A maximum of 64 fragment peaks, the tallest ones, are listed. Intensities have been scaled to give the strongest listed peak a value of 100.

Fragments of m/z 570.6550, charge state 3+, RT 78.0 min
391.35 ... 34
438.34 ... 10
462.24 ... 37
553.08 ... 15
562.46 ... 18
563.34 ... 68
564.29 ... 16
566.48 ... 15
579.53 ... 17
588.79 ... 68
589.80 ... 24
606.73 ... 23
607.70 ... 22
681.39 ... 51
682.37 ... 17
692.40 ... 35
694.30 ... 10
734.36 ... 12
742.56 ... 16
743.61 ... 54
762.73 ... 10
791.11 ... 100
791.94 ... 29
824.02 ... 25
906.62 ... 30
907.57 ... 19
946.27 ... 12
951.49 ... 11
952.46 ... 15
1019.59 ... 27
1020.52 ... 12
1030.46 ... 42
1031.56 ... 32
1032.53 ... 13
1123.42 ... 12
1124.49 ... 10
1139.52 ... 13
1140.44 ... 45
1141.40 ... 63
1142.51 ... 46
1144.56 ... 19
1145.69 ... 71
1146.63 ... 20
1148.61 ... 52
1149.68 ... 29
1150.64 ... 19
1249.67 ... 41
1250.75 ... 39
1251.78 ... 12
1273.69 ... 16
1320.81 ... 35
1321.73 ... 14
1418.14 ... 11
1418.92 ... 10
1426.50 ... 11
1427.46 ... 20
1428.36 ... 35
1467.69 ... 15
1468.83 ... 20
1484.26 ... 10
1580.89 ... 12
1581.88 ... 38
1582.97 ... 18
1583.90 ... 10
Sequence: LLPPENKPLETAM[+15.9949]LK (confidence 99%)
Modifications: oxidation on M13; Molecular formula: C77H132N18O23S; Monoisotopic mass: 1708.9433 Da; Precursor mass error: -0.1 ppm; Explained intensity: 37%; Bonds covered: 8 of 14; Source protein: Breast cancer anti-estrogen resistance protein 3 homolog (Bcar3, Q9QZK2); Protein positions: 519-533; Taxon: Mus musculus; Measured neutral mass: 1708.943 Da; Residues the ladder does not order: L1-P4, K7-P8, M13-K15
Fragment ions:
- z3, 391.35
- z4, 462.24
- z5, 563.34
- z6, 692.40
- z9, 1030.46
- z10, 1144.56
- z11, 1273.69
- c4, 438.34
- c6, 681.39
- c8, 906.62
- c9, 1019.59
- c10, 1148.61
- c11, 1249.67
- c12, 1320.81
- z13++ or c13++, 734.36
- z14++ or c14++, 791.11
- z13 or c13, 1467.69
- c14 or z14, 1580.89

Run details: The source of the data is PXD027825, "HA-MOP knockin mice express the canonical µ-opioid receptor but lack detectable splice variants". The sample derives from Mus musculus. HA-tagged mu-opioid receptor (HA-MOP) knock-in mice were used to immunoisolate the receptor from brain, to map agonist-induced phosphorylation and to look for peptides of proposed C-terminal splice variants. Mice received saline, morphine, fentanyl or etonitazene, and the HA-MOP gel band of each brain immunoprecipitate was analysed by repeated nanoLC-MS/MS injections. Sample conditions: material: brain HA immunoprecipitate, HA-MOP gel band; genotype: HA-MOP knock-in (HA-tagged Oprm1); treatment: morphine; dose: 30 mg/kg i.p; time: 30 min; extract: anti-HA immunoprecipitation, in-gel tryptic digest. The proteins were cleaved with trypsin. Tandem mass spectra were obtained on LTQ Orbitrap Velos by means of ETD fragmentation. Low-resolution MS/MS; allow 0.5 m/z on fragment masses.